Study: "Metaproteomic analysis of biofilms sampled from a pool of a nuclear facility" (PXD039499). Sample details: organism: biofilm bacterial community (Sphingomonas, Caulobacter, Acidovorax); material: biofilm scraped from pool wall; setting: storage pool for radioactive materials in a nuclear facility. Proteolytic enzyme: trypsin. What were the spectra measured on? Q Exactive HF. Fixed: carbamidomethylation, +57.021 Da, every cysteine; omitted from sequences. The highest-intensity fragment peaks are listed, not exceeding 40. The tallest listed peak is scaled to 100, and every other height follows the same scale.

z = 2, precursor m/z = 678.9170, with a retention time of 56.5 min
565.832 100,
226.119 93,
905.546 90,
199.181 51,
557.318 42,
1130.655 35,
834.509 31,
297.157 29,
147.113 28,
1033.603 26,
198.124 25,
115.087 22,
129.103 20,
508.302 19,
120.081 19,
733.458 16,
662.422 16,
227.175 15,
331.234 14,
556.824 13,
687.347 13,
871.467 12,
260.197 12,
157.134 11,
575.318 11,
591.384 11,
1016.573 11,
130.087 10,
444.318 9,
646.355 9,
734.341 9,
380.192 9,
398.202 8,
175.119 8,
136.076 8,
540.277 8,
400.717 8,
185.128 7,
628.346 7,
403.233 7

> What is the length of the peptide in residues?
13 amino acid residues.

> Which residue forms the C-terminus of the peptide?
K, that is, lysine.

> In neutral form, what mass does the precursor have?
1355.819 Da, obtained as 2 × (m/z − 1.00728).

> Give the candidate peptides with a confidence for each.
{"ILPQATAAFLAIK": "almost certain"}

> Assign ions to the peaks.
120.081 = imm F, 129.103 = y_1-H2O, 130.087 = y_1-NH3, 147.113 = y_1, 157.134 = internal LA-CO, 185.128 = internal LA, 198.124 = internal PQ-CO, 199.181 = a_2, 226.119 = internal PQ, 227.175 = b_2, 260.197 = y_2, 297.157 = internal PQA, 331.234 = y_3, 398.202 = internal PQAT, 403.233 = internal AAFL, 444.318 = y_4, 508.302 = y_10-H2O(2+), 540.277 = internal PQATAA, 556.824 = y_11-H2O(2+), 557.318 = y_11-NH3(2+), 565.832 = y_11(2+), 591.384 = y_5, 662.422 = y_6, 733.458 = y_7, 834.509 = y_8, 905.546 = y_9, 1016.573 = y_10-NH3, 1033.603 = y_10, 1130.655 = y_11

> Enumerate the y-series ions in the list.
y1, y2, y3, y4, y5, y6, y7, y8, y9, y10 and y11.

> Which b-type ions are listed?
b2.